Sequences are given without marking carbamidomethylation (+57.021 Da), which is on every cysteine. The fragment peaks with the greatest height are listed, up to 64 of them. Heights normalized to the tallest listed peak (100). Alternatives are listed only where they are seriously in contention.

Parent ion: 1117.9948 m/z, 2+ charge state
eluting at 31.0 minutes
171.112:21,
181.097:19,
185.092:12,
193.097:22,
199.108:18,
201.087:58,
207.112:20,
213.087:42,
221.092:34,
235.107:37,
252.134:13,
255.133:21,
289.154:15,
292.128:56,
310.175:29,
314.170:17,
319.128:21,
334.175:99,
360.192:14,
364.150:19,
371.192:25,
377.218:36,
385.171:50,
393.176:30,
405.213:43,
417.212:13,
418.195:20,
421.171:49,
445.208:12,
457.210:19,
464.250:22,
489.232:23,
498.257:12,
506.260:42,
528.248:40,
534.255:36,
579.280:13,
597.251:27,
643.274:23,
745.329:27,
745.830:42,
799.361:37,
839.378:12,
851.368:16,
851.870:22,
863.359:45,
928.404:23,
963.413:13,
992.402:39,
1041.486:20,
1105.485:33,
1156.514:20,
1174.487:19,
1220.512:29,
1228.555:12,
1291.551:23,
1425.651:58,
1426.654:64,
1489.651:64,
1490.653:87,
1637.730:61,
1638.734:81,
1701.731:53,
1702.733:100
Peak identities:
310.175 → y2+
457.210 → y3+
528.248 → y4+
643.274 → y5+
863.359 → y7+
992.402 → y8+
1105.485 → y9+
1220.512 → y10+
1291.551 → y11+
1489.651 → y13+
745.329 → y13++
1701.731 → y15+
851.368 → y15++
171.112 → b2+
334.175 → b3+
405.213 → b4+
534.255 → b5+
464.250 → y4-CH4SO+
579.280 → y5-CH4SO+
799.361 → y7-CH4SO+
928.404 → y8-CH4SO+
1041.486 → y9-CH4SO+
1156.514 → y10-CH4SO+
1425.651 → y13-CH4SO+
1637.730 → y15-CH4SO+
377.218 → a4+
506.260 → a5+
292.128 → int GYA
364.150 → int YAE
385.171 → int DPTA
421.171 → int GYAE
498.257 → int PTADI
597.251 → int PDPTAD
745.830 → y13++ isotope
851.870 → y15++ isotope
1426.654 → y13-CH4SO+ isotope
1490.653 → y13+ isotope
1638.734 → y15-CH4SO+ isotope
1702.733 → y15+ isotope
Top hit: LGYAEPDPTADIEGYDAM(ox)YK
Confidence: very high, 99%
Monoisotopic mass: 2233.9725 Da; Bonds covered: 14 of 19; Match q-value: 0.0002; Taxon: Acetivibrio thermocellus; Neutral mass: 2233.975 Da

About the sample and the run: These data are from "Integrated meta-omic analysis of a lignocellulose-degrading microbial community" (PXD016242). Sample details: organism: SEM1b microbial consortium (Ruminiclostridium thermocellum, Coprothermobacter proteolyticus, Methanothermobacter thermautotrophicus and others); material: cells from culture; medium: spruce cellulose medium; time: 13 h. Proteins were proteolysed with trypsin. Note that the data were acquired on Q Exactive with HCD fragmentation.